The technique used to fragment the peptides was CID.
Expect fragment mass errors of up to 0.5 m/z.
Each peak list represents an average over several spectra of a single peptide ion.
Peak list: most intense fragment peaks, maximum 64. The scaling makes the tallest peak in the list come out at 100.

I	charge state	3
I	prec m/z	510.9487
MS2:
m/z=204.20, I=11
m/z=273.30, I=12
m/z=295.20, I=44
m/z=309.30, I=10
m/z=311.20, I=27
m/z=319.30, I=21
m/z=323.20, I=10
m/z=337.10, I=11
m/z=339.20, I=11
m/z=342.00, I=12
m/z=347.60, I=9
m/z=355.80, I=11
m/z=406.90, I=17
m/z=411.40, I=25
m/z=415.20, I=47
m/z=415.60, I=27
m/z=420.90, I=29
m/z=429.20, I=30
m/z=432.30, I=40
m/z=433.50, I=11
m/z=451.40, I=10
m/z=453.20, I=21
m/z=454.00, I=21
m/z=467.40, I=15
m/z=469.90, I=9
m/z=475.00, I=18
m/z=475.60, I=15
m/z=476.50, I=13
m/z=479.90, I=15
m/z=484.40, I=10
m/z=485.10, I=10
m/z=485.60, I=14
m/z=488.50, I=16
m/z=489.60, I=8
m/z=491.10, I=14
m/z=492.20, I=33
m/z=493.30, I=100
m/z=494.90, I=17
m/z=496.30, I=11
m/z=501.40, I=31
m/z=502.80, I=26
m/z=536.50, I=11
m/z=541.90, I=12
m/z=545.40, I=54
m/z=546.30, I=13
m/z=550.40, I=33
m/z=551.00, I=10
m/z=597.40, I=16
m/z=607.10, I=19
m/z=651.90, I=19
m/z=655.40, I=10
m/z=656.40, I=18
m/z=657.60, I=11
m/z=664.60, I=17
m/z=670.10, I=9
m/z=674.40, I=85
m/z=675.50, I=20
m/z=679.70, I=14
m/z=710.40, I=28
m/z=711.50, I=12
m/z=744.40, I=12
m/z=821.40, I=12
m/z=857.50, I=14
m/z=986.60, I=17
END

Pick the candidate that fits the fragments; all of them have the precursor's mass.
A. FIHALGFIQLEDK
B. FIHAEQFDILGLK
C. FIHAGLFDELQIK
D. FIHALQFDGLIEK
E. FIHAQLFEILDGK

Pick E, FIHAQLFEILDGK. Counting the matched b and y ions gives 1 for A, 3 for B, 3 for C, 9 for D and 19 for E.

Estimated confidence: 99%
Peak annotations:
y2: 204.20
y3: 319.30
b6 2+: 355.80
y7 2+: 411.40
b7 2+: 429.20
y4: 432.30
y5: 545.40
y5 13C: 546.30
b9 2+: 550.40
b5: 597.40
b10 2+: 607.10
b11 2+: 664.60
y6: 674.40
y6 13C: 675.50
b6: 710.40
b6 13C: 711.50
y7: 821.40
b7: 857.50
b8: 986.60